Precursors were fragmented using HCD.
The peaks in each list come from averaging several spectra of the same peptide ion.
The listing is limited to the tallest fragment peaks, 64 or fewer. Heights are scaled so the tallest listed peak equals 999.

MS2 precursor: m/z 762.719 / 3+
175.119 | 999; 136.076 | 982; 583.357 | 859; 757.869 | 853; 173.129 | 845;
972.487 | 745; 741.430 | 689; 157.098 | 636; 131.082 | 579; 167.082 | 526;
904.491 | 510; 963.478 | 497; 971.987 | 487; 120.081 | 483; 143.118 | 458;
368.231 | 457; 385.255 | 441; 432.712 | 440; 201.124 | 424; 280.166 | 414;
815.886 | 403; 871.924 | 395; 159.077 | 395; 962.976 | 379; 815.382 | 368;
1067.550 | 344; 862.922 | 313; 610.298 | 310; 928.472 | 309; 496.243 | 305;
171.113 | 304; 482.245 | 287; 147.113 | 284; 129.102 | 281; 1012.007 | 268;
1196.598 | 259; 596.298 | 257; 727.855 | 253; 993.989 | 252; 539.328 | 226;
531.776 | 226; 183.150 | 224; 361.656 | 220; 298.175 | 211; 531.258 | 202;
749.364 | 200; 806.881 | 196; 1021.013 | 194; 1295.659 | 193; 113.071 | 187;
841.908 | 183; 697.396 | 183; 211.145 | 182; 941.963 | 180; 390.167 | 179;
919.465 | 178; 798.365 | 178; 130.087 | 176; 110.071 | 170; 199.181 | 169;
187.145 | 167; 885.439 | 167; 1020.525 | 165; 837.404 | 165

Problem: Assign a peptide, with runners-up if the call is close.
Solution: ASPSLLDGIVVEYYGTPTPLR, carrying a potassium ion in place of a proton (+37.956 Da) at an undetermined site [confident, 99%]

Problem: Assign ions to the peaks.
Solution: 175.119 y1, 136.076 imm Y, 583.357 y5, 972.487 y17^2+, 741.430 y7, 131.082 a2, 904.491 y8, 368.231 y3-NH3, 385.255 y3, 280.166 int(PSL-H2O), 159.077 b2, 1067.550 y9, 1196.598 y10, 298.175 int(PSL), 1295.659 y11

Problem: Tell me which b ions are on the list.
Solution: b2.

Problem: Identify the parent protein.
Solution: Ribosome-recycling factor (frr, P0A805), residues 32 to 52.